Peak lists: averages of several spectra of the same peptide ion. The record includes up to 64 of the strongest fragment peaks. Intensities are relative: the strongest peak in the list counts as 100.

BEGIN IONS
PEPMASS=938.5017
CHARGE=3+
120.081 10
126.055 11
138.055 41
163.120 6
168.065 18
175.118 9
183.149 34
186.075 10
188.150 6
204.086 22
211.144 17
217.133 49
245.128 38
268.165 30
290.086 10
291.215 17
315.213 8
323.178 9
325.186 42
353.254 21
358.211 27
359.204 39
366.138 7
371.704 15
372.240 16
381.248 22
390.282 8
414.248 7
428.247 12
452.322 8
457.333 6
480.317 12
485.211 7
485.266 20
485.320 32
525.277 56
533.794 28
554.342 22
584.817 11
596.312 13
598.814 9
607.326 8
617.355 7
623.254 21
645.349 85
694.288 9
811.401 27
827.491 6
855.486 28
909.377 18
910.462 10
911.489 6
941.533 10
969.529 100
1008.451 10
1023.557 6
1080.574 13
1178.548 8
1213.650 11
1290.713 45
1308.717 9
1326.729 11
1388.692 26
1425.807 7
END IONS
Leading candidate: [iTRAQ4plex]-AVGIC[Carbamidomethyl]PLNPFLVPLGLVSQAPS[Phospho]PSR - 0.99
Modified residues: an iTRAQ 4-plex tag on the N-terminus, carbamidomethylation on C5 and phosphorylation on S22; Calculated monoisotopic mass: 2812.4833 Da; Share of listed intensity explained: 71%; Cleavages seen: 16 of 24; Species: Mus musculus; Stretches of unproven order: A1-V2, P6-L7, P9-F10, P13-L14, G15-L16, S18-Q19, P21-S22, P23-S24
Annotation:
ion	m/z
imm(F)	120.081
y1	175.118
internal PL-CO	183.149
a1	188.150
internal PL	211.144
y2-NH3	245.128
internal PLG	268.165
b2	315.213
internal PLN	325.186
internal PFL	358.211
y3	359.204
b3	372.240
internal PLGL	381.248
internal LVSQ	428.247
internal PLGLV	480.317
internal C[Carbamidomethyl]PLN	485.211
b4	485.320
y5-H3PO4	525.277
y6-H3PO4	596.312
a5	617.355
y5	623.254
b5	645.349
y6	694.288
y8-H3PO4	811.401
a7	827.491
b7	855.486
y8	909.377
y9-H3PO4	910.462
a8	941.533
b8	969.529
y9	1008.451
y10-H3PO4	1023.557
y11-H3PO4	1080.574
y11	1178.548
b10	1213.650
y13-H3PO4	1290.713
b11-H2O	1308.717
b11	1326.729
y13	1388.692
b12	1425.807

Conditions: Organism: Mus musculus. The method of fragmentation was HCD.